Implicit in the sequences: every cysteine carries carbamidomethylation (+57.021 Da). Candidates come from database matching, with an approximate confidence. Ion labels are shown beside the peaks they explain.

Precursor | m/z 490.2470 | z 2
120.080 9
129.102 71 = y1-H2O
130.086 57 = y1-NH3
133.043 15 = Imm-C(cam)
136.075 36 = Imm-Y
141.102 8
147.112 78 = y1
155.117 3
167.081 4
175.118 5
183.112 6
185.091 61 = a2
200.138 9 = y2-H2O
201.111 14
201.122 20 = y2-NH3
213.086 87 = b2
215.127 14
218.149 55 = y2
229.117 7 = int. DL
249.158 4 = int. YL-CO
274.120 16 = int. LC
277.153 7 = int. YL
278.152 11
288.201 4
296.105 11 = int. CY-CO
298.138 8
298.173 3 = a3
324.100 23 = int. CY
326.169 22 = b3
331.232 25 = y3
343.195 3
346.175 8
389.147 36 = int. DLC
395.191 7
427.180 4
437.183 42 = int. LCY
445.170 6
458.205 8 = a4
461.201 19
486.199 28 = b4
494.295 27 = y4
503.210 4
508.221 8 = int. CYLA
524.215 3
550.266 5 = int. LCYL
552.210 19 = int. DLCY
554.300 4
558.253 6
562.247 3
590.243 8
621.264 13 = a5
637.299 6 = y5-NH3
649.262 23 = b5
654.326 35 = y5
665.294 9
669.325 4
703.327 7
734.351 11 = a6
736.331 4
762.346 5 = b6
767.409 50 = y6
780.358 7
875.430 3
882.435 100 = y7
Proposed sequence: PDLCYLAK
Match confidence: 99%
Modifications: only the fixed ones
Chemical formula: C44H70N10O13S
Monoisotopic mass: 978.4845 Da
Bond coverage: 7 of 7
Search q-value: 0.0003
Protein match: Titin (Ttn, A2ASS6)
Residues: 21777-21784
Observed mass: 978.479 Da
Specificity: one end was not made by the enzyme

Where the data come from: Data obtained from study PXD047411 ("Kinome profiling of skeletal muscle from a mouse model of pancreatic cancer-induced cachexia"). In terms of species, the sample is from Mus musculus. Sample details: strain: C57BL/6J; material: quadriceps muscle; extract: multiplexed kinase inhibitor bead enrichment. Enzymatic digestion was performed using trypsin. Run on Q Exactive HF, fragmented with HCD.